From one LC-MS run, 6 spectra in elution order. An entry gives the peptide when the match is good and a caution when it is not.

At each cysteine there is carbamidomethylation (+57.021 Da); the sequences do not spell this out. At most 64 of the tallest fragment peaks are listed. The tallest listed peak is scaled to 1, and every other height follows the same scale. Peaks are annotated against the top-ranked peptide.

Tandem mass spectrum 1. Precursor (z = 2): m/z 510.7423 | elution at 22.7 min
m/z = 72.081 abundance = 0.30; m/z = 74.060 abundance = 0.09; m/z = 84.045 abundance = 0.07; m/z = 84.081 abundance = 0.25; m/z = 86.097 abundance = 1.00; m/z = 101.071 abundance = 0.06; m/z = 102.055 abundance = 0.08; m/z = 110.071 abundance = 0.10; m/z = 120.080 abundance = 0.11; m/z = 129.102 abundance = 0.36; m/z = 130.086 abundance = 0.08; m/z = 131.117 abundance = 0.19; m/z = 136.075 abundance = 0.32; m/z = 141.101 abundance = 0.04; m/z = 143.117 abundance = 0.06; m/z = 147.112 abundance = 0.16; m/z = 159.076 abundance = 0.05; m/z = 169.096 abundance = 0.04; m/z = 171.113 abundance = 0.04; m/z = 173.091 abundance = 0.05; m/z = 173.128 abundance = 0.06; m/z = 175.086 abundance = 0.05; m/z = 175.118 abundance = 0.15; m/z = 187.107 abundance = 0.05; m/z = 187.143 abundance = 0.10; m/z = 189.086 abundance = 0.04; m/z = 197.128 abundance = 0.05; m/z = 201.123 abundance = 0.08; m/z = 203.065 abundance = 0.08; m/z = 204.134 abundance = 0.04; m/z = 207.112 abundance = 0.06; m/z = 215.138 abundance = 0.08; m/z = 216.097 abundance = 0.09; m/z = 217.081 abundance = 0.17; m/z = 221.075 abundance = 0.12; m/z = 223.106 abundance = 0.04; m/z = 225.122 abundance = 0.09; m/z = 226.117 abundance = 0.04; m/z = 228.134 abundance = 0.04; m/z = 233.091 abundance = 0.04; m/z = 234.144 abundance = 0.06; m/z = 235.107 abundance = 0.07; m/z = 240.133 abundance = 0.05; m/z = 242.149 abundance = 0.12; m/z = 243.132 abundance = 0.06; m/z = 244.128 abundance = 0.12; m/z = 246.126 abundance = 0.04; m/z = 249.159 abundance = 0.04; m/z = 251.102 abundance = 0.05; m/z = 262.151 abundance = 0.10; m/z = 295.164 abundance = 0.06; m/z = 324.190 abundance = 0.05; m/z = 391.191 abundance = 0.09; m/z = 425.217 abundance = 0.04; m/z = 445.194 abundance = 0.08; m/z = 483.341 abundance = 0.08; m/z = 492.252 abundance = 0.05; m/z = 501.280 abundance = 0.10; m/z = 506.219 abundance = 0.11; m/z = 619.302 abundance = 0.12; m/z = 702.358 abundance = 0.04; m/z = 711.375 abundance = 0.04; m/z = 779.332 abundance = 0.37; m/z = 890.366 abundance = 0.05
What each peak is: Imm-E-H2O (84.05) | Imm-L/I (86.10) | Imm-Q (101.07) | Imm-E (102.06) | y1 (175.12) | b2-NH3 (225.12) | b2 (242.15) | y2 (262.15) | y3 (391.19) | y7-H2O^2 (445.19) | y4 (506.22) | y5 (619.30) | y6 (779.33) | y7-NH3 (890.37)
Rank 1: LQCLN[+0.9840]ESR - 0.99
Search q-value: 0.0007

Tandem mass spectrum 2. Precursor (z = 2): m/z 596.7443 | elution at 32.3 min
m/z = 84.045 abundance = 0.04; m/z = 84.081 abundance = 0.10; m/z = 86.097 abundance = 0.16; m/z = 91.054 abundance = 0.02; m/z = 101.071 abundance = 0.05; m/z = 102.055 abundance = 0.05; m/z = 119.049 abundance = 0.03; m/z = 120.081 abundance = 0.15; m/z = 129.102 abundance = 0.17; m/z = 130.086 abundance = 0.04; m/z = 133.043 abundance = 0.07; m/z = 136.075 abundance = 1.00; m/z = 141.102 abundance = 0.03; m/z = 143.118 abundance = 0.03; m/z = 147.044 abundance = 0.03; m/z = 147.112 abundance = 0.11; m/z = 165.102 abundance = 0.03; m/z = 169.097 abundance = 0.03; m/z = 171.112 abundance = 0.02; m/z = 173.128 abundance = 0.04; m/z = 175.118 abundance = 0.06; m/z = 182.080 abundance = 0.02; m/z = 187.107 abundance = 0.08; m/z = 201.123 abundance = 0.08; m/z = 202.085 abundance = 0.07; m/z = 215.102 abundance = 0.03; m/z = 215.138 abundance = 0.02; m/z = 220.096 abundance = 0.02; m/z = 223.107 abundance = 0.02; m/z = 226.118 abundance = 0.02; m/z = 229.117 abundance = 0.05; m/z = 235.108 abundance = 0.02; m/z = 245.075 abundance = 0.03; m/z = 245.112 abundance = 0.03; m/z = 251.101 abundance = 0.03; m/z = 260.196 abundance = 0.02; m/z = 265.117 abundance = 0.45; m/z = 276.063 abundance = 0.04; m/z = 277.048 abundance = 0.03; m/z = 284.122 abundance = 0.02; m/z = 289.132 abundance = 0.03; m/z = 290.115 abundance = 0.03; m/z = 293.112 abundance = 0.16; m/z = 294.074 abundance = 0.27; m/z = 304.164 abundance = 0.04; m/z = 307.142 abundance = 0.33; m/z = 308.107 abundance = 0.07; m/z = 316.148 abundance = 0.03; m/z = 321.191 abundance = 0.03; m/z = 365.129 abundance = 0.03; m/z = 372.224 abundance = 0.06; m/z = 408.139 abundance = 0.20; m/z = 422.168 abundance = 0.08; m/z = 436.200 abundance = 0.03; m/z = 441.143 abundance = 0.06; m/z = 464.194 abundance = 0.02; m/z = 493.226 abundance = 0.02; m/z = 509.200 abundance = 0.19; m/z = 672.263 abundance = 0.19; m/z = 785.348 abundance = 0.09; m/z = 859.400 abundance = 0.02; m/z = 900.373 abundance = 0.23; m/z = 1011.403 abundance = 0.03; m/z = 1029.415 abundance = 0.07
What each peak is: Imm-E-H2O (84.05) | Imm-K-NH3 (84.08) | Imm-L/I (86.10) | Imm-E (102.06) | y1-H2O (129.10) | y1-NH3 (130.09) | Imm-C(cam) (133.04) | Imm-Y (136.08) | y1 (147.11) | internal DL-CO (201.12) | internal YS-CO (223.11) | internal DL (229.12) | internal ED (245.08) | internal YS (251.10) | a2 (265.12) | internal N[+0.9840]C (276.06) | y2-H2O (289.13) | y2-NH3 (290.12) | b2 (293.11) | y2 (307.14) | b3 (408.14) | y3 (422.17) | y4 (509.20) | y5 (672.26) | y6 (785.35) | y7 (900.37) | y8-H2O (1011.40) | y8 (1029.42)
Rank 1: YEDLYSN[+0.9840]CK - 0.99
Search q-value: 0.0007

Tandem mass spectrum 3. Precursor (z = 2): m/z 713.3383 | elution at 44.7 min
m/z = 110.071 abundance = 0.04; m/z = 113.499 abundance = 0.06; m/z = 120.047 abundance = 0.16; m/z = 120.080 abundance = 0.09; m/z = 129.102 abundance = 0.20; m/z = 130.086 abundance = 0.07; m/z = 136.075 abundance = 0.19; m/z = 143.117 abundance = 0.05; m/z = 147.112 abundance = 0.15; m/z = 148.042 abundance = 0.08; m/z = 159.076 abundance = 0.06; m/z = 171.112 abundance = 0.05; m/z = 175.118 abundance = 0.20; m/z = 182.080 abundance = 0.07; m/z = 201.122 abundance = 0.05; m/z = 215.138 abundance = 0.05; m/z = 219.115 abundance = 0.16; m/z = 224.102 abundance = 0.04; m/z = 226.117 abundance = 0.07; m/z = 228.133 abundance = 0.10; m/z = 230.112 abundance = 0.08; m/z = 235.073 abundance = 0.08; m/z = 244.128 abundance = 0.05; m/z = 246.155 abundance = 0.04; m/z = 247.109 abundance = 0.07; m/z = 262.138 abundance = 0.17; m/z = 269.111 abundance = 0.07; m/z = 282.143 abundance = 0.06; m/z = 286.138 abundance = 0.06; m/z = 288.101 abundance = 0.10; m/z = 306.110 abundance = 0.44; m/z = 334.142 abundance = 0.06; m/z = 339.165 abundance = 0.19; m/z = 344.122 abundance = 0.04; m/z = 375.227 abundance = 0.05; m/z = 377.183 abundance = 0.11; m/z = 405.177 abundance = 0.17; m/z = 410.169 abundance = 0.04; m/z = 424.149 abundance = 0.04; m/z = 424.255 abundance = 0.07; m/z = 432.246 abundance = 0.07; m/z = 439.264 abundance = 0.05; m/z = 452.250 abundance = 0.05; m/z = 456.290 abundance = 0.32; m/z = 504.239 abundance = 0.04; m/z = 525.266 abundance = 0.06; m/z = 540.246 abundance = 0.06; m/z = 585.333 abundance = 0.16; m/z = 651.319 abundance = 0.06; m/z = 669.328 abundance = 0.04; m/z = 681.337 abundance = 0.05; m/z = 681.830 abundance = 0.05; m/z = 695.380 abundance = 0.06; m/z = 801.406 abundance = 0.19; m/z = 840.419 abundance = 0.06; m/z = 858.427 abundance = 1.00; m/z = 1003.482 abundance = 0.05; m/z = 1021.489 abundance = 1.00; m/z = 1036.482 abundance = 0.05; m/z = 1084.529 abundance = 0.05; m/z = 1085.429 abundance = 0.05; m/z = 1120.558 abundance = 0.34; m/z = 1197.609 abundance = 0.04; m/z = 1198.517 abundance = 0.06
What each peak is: Imm-Y (136.08) | b2 (159.08) | y1 (175.12) | internal M[+15.9949]V-CO (219.12) | internal SM[+15.9949] (235.07) | y2 (246.16) | internal M[+15.9949]V (247.11) | b3-H2O (288.10) | b3 (306.11) | internal SM[+15.9949]V (334.14) | a4 (377.18) | b4 (405.18) | y4-NH3 (439.26) | y4 (456.29) | b5-CH4SO (504.24) | y5 (585.33) | prec-CH4SO^2 (681.34) | y7 (801.41) | y8-H2O (840.42) | y8 (858.43) | y9-H2O (1003.48) | y9 (1021.49) | y10 (1120.56)
Rank 1: ASM[+15.9949]VYGSEEPLAR - 0.99
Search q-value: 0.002

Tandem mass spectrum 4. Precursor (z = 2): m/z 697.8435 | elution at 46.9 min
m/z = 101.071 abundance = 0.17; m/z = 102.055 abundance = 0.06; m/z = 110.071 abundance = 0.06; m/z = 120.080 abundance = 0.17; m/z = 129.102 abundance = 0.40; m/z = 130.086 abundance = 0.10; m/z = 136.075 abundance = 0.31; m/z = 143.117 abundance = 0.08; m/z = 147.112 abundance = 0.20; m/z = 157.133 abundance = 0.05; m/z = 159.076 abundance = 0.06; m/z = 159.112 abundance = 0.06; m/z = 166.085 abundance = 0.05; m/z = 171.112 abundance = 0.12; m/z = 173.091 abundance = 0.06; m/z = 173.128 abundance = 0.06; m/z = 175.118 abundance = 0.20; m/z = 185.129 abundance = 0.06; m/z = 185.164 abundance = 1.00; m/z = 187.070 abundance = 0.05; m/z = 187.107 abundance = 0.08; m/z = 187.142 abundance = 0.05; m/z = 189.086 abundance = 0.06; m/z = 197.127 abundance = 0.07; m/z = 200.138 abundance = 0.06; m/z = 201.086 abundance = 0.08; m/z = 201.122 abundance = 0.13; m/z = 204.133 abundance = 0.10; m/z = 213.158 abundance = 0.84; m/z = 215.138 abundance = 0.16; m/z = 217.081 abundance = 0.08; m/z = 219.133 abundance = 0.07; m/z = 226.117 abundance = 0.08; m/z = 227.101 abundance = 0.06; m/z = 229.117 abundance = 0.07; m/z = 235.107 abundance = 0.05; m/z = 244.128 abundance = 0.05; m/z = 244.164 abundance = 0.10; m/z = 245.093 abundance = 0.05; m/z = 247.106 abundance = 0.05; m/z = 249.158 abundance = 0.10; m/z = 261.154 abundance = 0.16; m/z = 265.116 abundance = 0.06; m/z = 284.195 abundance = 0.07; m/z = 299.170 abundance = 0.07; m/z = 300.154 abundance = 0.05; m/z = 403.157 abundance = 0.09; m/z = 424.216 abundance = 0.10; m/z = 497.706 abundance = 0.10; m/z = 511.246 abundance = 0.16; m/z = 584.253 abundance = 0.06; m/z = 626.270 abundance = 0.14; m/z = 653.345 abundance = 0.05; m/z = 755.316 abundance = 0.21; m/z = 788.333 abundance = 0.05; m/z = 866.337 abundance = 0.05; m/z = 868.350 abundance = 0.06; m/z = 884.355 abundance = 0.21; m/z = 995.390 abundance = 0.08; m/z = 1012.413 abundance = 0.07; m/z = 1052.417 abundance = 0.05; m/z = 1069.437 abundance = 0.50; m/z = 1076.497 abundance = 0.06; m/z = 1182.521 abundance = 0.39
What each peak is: Imm-Q (101.07) | Imm-E (102.06) | y1-H2O (129.10) | y1-NH3 (130.09) | Imm-Y (136.08) | internal LG-CO (143.12) | y1 (147.11) | internal LG (171.11) | a2 (185.16) | y2-NH3 (187.11) | y2 (204.13) | b2 (213.16) | y3-NH3 (244.13) | y3 (261.15) | internal LGQ (299.17) | y4 (424.22) | y9-H2O^2 (497.71) | y5 (511.25) | y6 (626.27) | y7 (755.32) | y8 (884.36) | y9-NH3 (995.39) | y9 (1012.41) | y10-NH3 (1052.42) | y10 (1069.44) | y11 (1182.52)
Rank 1: IVLGQEQ[+0.9840]DSYGGK - 0.99
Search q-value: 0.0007

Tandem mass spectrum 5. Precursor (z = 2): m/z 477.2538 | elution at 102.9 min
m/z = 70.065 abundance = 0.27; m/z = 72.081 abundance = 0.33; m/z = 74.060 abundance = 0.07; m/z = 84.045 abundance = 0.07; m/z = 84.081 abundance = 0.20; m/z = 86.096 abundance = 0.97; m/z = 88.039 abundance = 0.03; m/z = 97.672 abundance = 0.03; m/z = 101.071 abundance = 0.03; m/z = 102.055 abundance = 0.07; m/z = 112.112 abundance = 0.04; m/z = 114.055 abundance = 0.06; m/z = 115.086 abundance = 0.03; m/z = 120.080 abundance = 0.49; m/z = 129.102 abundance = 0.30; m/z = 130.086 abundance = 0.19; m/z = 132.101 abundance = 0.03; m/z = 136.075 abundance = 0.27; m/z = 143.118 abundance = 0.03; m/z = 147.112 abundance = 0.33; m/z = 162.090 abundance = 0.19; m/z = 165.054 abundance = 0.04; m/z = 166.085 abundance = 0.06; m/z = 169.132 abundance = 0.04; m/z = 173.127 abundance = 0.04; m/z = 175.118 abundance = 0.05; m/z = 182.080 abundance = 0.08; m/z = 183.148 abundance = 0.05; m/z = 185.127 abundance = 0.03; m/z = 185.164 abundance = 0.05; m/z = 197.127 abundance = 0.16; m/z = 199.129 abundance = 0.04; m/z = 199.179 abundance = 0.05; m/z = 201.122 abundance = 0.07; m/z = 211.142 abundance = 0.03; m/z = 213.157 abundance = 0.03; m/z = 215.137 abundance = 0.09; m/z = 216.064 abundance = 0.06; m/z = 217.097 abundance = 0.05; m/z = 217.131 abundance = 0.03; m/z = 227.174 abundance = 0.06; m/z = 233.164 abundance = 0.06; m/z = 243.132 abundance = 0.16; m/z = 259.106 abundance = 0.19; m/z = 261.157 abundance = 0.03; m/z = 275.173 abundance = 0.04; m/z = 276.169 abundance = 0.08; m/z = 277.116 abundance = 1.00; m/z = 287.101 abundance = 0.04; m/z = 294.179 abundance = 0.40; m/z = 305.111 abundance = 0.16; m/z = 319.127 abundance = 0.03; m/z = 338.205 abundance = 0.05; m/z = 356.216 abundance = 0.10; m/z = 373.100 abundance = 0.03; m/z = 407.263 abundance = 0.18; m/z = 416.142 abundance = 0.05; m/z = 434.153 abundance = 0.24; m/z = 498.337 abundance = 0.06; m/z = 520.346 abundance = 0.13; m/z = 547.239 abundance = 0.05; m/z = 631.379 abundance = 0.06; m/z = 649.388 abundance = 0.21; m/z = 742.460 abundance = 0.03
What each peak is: Imm-E-H2O (84.05) | Imm-K-NH3 (84.08) | Imm-L/I (86.10) | Imm-D (88.04) | Imm-E (102.06) | a1 (114.06) | Imm-F (120.08) | y1-H2O (129.10) | y1-NH3 (130.09) | Imm-Y (136.08) | y1 (147.11) | internal IL-CO (199.18) | internal EI-CO (215.14) | internal IL (227.17) | internal LF-CO (233.16) | internal EI (243.13) | internal LF (261.16) | y2-H2O (276.17) | a2 (277.12) | b2-H2O (287.10) | y2 (294.18) | b2 (305.11) | internal EIL-H2O (338.21) | internal EIL (356.22) | y3 (407.26) | b3-H2O (416.14) | b3 (434.15) | y4 (520.35) | b4 (547.24) | y5-H2O (631.38) | y5 (649.39)
Rank 1: [+26.0157]-DYEILFK - 0.80

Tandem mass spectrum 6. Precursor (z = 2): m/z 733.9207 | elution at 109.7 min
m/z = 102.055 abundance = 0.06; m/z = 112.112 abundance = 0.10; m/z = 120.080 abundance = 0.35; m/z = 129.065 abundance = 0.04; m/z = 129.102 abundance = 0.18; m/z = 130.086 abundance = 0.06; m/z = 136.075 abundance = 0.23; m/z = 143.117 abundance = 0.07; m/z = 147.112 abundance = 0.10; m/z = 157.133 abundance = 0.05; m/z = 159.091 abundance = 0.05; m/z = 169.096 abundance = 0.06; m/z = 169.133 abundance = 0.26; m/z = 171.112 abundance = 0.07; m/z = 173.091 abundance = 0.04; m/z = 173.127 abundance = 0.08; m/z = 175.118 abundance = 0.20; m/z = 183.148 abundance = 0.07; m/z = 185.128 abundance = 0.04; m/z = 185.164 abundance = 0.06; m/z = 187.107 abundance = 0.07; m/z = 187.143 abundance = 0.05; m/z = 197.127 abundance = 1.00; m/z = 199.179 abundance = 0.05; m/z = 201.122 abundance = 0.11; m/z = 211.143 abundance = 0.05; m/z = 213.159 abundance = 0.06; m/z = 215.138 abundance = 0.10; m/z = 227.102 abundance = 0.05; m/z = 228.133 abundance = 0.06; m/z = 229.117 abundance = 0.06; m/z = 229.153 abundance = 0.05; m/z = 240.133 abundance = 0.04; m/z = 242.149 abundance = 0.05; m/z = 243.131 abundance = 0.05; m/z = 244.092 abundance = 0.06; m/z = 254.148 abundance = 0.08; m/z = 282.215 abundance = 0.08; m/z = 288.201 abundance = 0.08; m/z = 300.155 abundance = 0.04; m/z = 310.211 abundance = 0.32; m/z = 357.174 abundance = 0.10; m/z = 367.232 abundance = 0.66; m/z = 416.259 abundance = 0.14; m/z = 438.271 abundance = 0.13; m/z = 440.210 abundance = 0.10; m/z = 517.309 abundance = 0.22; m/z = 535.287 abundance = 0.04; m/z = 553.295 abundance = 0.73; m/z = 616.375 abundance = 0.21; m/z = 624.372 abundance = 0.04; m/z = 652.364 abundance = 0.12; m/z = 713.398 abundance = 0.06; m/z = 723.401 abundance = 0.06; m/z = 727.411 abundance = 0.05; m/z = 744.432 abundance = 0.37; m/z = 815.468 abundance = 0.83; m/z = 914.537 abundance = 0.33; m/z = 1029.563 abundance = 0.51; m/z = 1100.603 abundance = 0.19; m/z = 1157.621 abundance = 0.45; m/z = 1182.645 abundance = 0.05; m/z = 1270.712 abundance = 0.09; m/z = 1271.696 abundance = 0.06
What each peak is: a1 (112.11) | internal GA (129.07) | internal GL-CO (143.12) | internal AL-CO (157.13) | a2 (169.13) | internal GL (171.11) | internal VT-CO (173.13) | y1 (175.12) | internal AL (185.13) | b2 (197.13) | internal VT (201.12) | internal QV (228.13) | internal LGA (242.15) | internal GAD (244.09) | a3 (282.22) | y2 (288.20) | b3 (310.21) | internal LGAD (357.17) | b4 (367.23) | y4 (416.26) | b5 (438.27) | y5 (517.31) | b6-H2O (535.29) | b6 (553.30) | y6 (616.38) | a7 (624.37) | b7 (652.36) | b8 (723.40) | y7-NH3 (727.41) | y7 (744.43) | y8 (815.47) | y9 (914.54) | y10 (1029.56) | y11 (1100.60) | y12 (1157.62) | y13 (1270.71)
Rank 1: [+26.0157]-LGLGADVAQVTGALR - 0.90
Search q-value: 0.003

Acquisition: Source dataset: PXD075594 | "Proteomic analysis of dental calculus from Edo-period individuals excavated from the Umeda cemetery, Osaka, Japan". The sample comes from Homo sapiens. Recorded for this sample: material: dental calculus (archaeological). Digest: trypsin. MS2 spectra: HCD, acquired on Q Exactive Plus.